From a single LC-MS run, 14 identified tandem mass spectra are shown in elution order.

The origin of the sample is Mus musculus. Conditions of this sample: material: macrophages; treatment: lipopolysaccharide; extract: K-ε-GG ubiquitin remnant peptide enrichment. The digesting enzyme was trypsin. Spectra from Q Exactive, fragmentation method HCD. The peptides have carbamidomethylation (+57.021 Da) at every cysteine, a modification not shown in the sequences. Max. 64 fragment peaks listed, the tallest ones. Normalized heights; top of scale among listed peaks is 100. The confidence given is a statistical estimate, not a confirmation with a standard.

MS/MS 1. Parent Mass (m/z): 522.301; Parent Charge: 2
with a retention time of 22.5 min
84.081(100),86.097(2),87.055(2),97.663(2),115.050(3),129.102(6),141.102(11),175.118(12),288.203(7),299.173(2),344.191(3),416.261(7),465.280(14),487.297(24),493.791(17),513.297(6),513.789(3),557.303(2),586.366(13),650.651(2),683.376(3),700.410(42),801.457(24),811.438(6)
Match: K[GG]TNVAQIR, 99%
Peak assignments: Imm-L/I = 86.097, Imm-N = 87.055, y1 = 175.118, y2 = 288.203, int. VAQ = 299.173, b2 = 344.191, y3 = 416.261, y4 = 487.297, precursor-H2O++ = 513.297, precursor-NH3++ = 513.789, b4 = 557.303, y5 = 586.366, y6-NH3 = 683.376, y6 = 700.410, y7 = 801.457

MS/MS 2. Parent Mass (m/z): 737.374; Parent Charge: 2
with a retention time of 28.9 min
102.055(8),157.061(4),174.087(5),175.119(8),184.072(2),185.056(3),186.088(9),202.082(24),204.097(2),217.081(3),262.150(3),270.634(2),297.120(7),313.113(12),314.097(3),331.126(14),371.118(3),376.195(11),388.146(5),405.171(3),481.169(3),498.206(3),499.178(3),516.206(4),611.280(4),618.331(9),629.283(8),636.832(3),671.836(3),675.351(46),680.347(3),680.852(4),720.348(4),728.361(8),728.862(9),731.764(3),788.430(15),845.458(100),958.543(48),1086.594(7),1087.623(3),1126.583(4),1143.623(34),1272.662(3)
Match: NSEGQLGLGK[GG]NSR, 99%
Peak assignments: Imm-E = 102.055, a2 = 174.087, y1 = 175.119, b2-H2O = 184.072, b2-NH3 = 185.056, int. GQ = 186.088, b2 = 202.082, int. SE = 217.081, y2 = 262.150, b3-H2O = 313.113, b3-NH3 = 314.097, b3 = 331.126, b4-NH3 = 371.118, y3 = 376.195, b4 = 388.146, b5-NH3 = 499.178, b5 = 516.206, b6-H2O = 611.280, y4 = 618.331, b6 = 629.283, y11++ = 636.832, y12-NH3++ = 671.836, y5 = 675.351, y12++ = 680.347, y12++ M+1 = 680.852, precursor-H2O++ = 728.361, precursor-NH3++ = 728.862, y6 = 788.430, y7 = 845.458, y8 = 958.543, y9 = 1086.594, y10-NH3 = 1126.583, y10 = 1143.623, y11 = 1272.662

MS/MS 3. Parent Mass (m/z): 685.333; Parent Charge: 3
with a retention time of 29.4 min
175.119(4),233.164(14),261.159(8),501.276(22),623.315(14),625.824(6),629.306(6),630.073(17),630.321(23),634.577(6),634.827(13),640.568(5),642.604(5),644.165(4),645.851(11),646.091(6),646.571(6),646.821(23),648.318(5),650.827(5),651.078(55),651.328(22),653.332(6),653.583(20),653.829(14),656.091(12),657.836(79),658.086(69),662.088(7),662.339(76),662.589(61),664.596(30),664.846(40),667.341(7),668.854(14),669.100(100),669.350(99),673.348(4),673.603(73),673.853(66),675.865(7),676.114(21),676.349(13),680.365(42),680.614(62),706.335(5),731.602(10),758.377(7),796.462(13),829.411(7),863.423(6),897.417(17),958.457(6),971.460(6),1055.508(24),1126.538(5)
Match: LFCQK[GG]HAPEAQEPTQR, 90%
Peak assignments: y1 = 175.119, a2 = 233.164, b2 = 261.159, y4 = 501.276, y5 = 630.321, y6 = 758.377, y7 = 829.411, y14++ = 897.417, y8 = 958.457, y9 = 1055.508, y10 = 1126.538

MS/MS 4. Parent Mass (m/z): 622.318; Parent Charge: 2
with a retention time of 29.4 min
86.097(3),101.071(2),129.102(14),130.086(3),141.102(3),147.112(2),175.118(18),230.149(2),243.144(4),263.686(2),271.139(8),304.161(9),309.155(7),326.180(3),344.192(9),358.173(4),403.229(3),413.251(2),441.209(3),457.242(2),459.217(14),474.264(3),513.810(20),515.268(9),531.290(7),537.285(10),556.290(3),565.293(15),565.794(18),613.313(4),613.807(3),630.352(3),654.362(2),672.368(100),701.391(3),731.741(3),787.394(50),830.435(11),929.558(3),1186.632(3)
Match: [Acetyl]-ATK[GG]DPTAVER, 99%
Peak assignments: y1 = 175.118, y2 = 304.161, int. TK[GG]-H2O = 326.180, int. TK[GG] = 344.192, int. K[GG]D = 358.173, y3 = 403.229, int. TK[GG]D-H2O = 441.209, b3 = 457.242, int. TK[GG]D = 459.217, y4 = 474.264, y8++ = 515.268, y9++ = 565.794, precursor-H2O++ = 613.313, precursor-NH3++ = 613.807, y6-H2O = 654.362, y6 = 672.368, y7 = 787.394

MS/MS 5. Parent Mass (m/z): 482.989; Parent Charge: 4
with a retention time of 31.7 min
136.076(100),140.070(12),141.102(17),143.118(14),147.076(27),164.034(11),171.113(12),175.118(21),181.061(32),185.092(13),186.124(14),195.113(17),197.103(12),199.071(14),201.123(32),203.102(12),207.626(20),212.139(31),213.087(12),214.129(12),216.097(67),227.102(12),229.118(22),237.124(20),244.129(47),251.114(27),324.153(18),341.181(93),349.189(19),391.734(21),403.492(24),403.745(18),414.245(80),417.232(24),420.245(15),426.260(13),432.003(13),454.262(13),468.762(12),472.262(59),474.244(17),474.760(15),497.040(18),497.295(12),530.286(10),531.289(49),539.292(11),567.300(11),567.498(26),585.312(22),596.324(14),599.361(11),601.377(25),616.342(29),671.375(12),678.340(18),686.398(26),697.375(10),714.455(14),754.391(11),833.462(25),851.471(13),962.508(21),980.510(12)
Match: SQETYETLKHEK[GG]PPQ, 85%; alternatively none of these, 15%
Peak assignments: Imm-Y = 136.076, y1 = 147.076, b2-NH3 = 199.071, b2 = 216.097, y2-NH3 = 227.102, y2 = 244.129, y3-NH3 = 324.153, y3 = 341.181, y9++ = 596.324

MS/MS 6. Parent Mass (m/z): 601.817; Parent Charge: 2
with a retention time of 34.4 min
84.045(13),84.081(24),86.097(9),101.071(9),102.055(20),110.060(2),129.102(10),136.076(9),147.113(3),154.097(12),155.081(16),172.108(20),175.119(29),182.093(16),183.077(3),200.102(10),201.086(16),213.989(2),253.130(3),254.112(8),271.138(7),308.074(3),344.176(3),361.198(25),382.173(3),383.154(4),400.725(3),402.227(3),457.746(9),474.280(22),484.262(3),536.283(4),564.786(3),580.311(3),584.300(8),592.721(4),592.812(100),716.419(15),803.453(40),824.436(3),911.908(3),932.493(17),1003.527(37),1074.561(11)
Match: QAAESK[GG]IWR, 99%
Peak assignments: Imm-E-H2O = 84.045, Imm-L/I = 86.097, a1 = 101.071, Imm-E = 102.055, a2 = 172.108, y1 = 175.119, b2-H2O = 182.093, b2-NH3 = 183.077, b2 = 200.102, int. AE = 201.086, b3-H2O = 253.130, b3-NH3 = 254.112, b3 = 271.138, y2-NH3 = 344.176, y2 = 361.198, b4-H2O = 382.173, b4-NH3 = 383.154, y5++ = 402.227, y6-H2O++ = 457.746, y3 = 474.280, precursor-H2O++ = 592.812, y4 = 716.419, y5 = 803.453, y6 = 932.493, y7 = 1003.527, y8 = 1074.561

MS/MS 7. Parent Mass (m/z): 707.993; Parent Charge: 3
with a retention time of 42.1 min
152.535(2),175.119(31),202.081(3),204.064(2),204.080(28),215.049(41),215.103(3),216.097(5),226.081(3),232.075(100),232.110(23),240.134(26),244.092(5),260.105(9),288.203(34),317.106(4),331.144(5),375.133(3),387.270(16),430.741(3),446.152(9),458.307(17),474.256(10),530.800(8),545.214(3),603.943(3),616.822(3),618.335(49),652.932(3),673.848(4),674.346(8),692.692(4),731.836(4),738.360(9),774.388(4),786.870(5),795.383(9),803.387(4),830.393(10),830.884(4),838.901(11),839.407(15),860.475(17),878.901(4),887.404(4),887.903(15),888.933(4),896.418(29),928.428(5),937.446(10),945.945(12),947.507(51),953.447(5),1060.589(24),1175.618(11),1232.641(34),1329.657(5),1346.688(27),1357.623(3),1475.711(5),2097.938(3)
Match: ACVDSNENGDLSK[GG]CAVLR, 99%
Peak assignments: y1 = 175.119, int. SN = 202.081, a2 = 204.080, int. VD = 215.103, int. NE-CO = 216.097, int. NE-H2O = 226.081, b2 = 232.075, int. CV-CO = 232.110, int. NE = 244.092, int. CV = 260.105, y2 = 288.203, int. DSN = 317.106, b3 = 331.144, int. CVD = 375.133, y3 = 387.270, y6++ = 430.741, int. DSNE = 446.152, y4 = 458.307, y7++ = 474.256, y8++ = 530.800, y10++ = 616.822, y5 = 618.335, y11++ = 673.848, y12++ = 738.360, y13-NH3++ = 786.870, y13++ = 795.383, y14-NH3++ = 830.393, y14++ = 838.901, y14++ M+1 = 839.407, y6 = 860.475, y15-H2O++ = 887.404, y15-NH3++ = 887.903, y15++ = 896.418, y16-NH3++ = 937.446, y16++ = 945.945, y7 = 947.507, y8 = 1060.589, y9 = 1175.618, y10 = 1232.641, y11-NH3 = 1329.657, y11 = 1346.688, y12 = 1475.711

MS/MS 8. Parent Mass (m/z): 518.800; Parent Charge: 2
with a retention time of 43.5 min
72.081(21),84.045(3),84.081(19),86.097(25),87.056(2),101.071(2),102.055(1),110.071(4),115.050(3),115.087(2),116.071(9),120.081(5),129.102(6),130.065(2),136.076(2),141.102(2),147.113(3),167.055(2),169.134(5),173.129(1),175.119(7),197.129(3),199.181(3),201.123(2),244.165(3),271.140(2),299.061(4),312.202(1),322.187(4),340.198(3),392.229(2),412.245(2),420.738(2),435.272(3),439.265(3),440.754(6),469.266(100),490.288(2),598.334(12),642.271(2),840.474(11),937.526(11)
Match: VPK[GG]YIFR, 99%
Peak assignments: Imm-V = 72.081, Imm-L/I = 86.097, Imm-F = 120.081, Imm-Y = 136.076, a2 = 169.134, y1 = 175.119, b2 = 197.129, int. PK[GG]-CO = 312.202, y2 = 322.187, int. PK[GG] = 340.198, y5++ = 420.738, y3 = 435.272, b3 = 439.265, y6++ = 469.266, y4 = 598.334, y5 = 840.474, y6 = 937.526

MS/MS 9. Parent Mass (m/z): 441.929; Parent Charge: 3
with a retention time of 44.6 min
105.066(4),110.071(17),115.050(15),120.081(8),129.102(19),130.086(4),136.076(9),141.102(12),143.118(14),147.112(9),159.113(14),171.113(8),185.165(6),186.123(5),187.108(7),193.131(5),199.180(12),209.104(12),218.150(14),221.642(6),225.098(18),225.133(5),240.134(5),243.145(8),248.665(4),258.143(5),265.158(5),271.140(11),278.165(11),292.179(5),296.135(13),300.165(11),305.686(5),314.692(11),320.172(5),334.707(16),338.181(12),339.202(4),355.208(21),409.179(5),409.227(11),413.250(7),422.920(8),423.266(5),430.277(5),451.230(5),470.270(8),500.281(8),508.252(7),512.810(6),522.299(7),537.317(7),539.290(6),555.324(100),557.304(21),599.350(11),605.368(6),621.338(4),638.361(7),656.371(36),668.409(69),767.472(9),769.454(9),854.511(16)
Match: GK[GG]GLSVLLSHAK, 99%
Peak assignments: Imm-H = 110.071, y1-H2O = 129.102, y1-NH3 = 130.086, int. GL-CO = 143.118, y1 = 147.112, int. SV-CO = 159.113, int. GL = 171.113, int. SV = 187.108, int. HA = 209.104, y2 = 218.150, int. SH = 225.098, int. GLS-H2O = 240.134, int. GLS = 258.143, y5++ = 278.165, int. SHA = 296.135, b2 = 300.165, b6-NH3++ = 320.172, y6++ = 334.707, y3-NH3 = 338.181, y3 = 355.208, int. K[GG]GL = 413.250, y11+++ = 422.920, b4 = 470.270, int. K[GG]GLS = 500.281, y10++ = 512.810, y5-H2O = 537.317, b5-H2O = 539.290, y5 = 555.324, b5 = 557.304, b6-H2O = 638.361, b6 = 656.371, y6 = 668.409, y7 = 767.472, b7 = 769.454, y8 = 854.511

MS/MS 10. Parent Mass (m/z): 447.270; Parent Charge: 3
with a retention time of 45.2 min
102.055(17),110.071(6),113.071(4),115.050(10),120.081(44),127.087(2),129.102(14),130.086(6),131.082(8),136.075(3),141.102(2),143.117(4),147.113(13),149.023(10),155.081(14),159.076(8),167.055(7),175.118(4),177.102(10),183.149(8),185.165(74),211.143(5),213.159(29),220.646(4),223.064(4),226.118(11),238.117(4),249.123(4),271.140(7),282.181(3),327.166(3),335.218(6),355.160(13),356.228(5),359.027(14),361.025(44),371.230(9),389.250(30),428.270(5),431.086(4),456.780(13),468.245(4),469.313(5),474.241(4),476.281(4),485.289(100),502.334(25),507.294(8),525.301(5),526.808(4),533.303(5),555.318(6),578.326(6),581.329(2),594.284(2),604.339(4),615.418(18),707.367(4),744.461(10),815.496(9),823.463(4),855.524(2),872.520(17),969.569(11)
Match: LVGTPGAELLK[GG]K, 99%
Peak assignments: Imm-E = 102.055, int. PG-CO = 127.087, y1-H2O = 129.102, y1-NH3 = 130.086, int. GT-CO = 131.082, y1 = 147.113, int. PG = 155.081, int. GT = 159.076, a2 = 185.165, b2 = 213.159, int. PGA = 226.118, int. TPGA = 327.166, int. PGAE = 355.160, int. LK[GG] = 356.228, b4 = 371.230, y2 = 389.250, int. PGAEL = 468.245, int. LLK[GG] = 469.313, y8-H2O++ = 476.281, y8++ = 485.289, y3 = 502.334, b6-H2O = 507.294, b6 = 525.301, y9-H2O++ = 526.808, y10-H2O++ = 555.318, b7-H2O = 578.326, int. PGAELL = 581.329, y4 = 615.418, b8-H2O = 707.367, y5 = 744.461, y6 = 815.496, y7 = 872.520, y8 = 969.569

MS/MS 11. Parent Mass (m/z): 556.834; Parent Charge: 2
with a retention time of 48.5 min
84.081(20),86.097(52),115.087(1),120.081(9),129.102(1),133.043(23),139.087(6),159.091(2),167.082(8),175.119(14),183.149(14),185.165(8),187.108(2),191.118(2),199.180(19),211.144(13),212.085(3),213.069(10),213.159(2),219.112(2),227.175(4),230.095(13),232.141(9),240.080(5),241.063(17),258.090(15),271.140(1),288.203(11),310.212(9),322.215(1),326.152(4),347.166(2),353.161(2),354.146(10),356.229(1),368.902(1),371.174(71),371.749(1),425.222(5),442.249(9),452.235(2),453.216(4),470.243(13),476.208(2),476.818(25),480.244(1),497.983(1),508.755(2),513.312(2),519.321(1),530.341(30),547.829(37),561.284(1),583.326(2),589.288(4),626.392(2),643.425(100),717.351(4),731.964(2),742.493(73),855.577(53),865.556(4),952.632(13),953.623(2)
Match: CPLVLK[GG]LR, 99%
Peak assignments: Imm-L/I = 86.097, a1 = 133.043, y1 = 175.119, int. PL-CO = 183.149, int. LV-CO = 185.165, int. PL = 211.144, int. LV = 213.159, a2 = 230.095, b2-H2O = 240.080, b2 = 258.090, y2 = 288.203, int. PLV = 310.212, y4++ = 322.215, b3-H2O = 353.161, int. LK[GG] = 356.229, b3 = 371.174, y5++ = 371.749, a4 = 442.249, b4-H2O = 452.235, b4 = 470.243, y7++ = 476.818, y3-NH3 = 513.312, y3 = 530.341, precursor-H2O++ = 547.829, b5 = 583.326, y4-NH3 = 626.392, y4 = 643.425, y5 = 742.493, y6 = 855.577, y7 = 952.632

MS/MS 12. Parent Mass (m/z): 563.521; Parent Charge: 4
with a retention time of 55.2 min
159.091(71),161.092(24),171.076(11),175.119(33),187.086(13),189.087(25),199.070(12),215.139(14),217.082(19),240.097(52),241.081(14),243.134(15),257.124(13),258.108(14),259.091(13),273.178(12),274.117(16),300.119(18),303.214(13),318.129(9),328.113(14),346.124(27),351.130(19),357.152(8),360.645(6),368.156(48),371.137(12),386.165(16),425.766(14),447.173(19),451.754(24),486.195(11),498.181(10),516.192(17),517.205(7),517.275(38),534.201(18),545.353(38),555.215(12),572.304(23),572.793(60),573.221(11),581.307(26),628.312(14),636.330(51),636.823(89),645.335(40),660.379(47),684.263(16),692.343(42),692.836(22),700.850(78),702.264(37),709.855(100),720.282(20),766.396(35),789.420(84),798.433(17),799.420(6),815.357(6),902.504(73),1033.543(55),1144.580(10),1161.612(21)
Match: TSEESWIEQQMLEDK[GG]KR, 95%; alternatively TSEESWIEQQMLEDKK[GG]R, 5%
Peak assignments under the best match: Imm-W = 159.091, a2 = 161.092, b2-H2O = 171.076, y1 = 175.119, b2 = 189.087, int. SE-H2O = 199.070, int. IE-CO = 215.139, int. SE = 217.082, int. EQ-H2O = 240.097, int. EE-H2O = 241.081, int. IE = 243.134, int. QQ = 257.124, int. EQ = 258.108, int. EE = 259.091, y3++ = 273.178, int. SW = 274.117, b3-H2O = 300.119, y2 = 303.214, b3 = 318.129, int. SEE-H2O = 328.113, int. SEE = 346.124, int. EQQ-H2O = 368.156, int. EQQ = 386.165, b4 = 447.173, y6++ = 451.754, b5-H2O = 516.192, int. EQQM = 517.205, y7++ = 517.275, b5 = 534.201, y3 = 545.353, y8-H2O++ = 572.304, y8-NH3++ = 572.793, y8++ = 581.307, y9-H2O++ = 636.330, y9-NH3++ = 636.823, y9++ = 645.335, y4 = 660.379, y10-H2O++ = 700.850, y10++ = 709.855, b6 = 720.282, y11++ = 766.396, y5 = 789.420, b7-H2O = 815.357, y6 = 902.504, y7 = 1033.543, y8-NH3 = 1144.580, y8 = 1161.612

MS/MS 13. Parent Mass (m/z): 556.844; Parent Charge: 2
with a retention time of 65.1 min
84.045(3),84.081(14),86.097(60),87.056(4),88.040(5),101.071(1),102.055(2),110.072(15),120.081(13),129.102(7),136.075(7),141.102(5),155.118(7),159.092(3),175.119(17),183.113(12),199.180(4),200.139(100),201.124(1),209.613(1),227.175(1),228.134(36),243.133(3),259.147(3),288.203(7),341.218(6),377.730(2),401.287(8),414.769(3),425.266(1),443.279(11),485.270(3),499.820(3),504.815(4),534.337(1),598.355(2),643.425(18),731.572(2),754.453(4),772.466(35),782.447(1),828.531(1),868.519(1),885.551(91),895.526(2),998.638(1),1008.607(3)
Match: NILEK[GG]ILR, 98%
Peak assignments: Imm-E-H2O = 84.045, Imm-L/I = 86.097, a1 = 87.056, Imm-E = 102.055, y1 = 175.119, int. IL-CO = 199.180, a2 = 200.139, int. IL = 227.175, b2 = 228.134, int. LE = 243.133, y2 = 288.203, b3 = 341.218, y5-H2O++ = 377.730, y3 = 401.287, y6++ = 443.279, int. LEK[GG] = 485.270, y7++ = 499.820, int. ILEK[GG] = 598.355, y4 = 643.425, y5-H2O = 754.453, y5 = 772.466, y6-NH3 = 868.519, y6 = 885.551, y7 = 998.638

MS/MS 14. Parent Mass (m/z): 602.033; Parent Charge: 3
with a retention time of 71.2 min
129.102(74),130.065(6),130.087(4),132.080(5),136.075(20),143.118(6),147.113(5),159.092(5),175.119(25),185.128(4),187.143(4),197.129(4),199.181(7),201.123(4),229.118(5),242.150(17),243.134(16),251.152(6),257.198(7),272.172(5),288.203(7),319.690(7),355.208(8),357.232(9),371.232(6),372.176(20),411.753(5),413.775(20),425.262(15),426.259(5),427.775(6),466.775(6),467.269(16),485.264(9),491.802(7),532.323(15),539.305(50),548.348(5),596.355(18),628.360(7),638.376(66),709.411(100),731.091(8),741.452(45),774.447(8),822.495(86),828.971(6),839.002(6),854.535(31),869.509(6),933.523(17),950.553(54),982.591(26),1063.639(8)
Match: KKLEELIQLAVNHLR, 99%
Peak assignments: b2++ = 129.102, y1 = 175.119, int. LA = 185.128, int. IQ = 242.150, int. LE = 243.134, int. HL = 251.152, b2 = 257.198, y2 = 288.203, y5++ = 319.690, y6++ = 355.208, b6++ = 371.232, int. LEE = 372.176, y7++ = 411.753, y3 = 425.262, b7++ = 427.775, y8-NH3++ = 467.269, int. LEEL = 485.264, b8++ = 491.802, y9++ = 532.323, y4 = 539.305, b9++ = 548.348, precursor-NH3+++ = 596.355, b5 = 628.360, y5 = 638.376, y6 = 709.411, b6 = 741.452, y13++ = 774.447, y7 = 822.495, b7 = 854.535, y8-NH3 = 933.523, y8 = 950.553, b8 = 982.591, y9 = 1063.639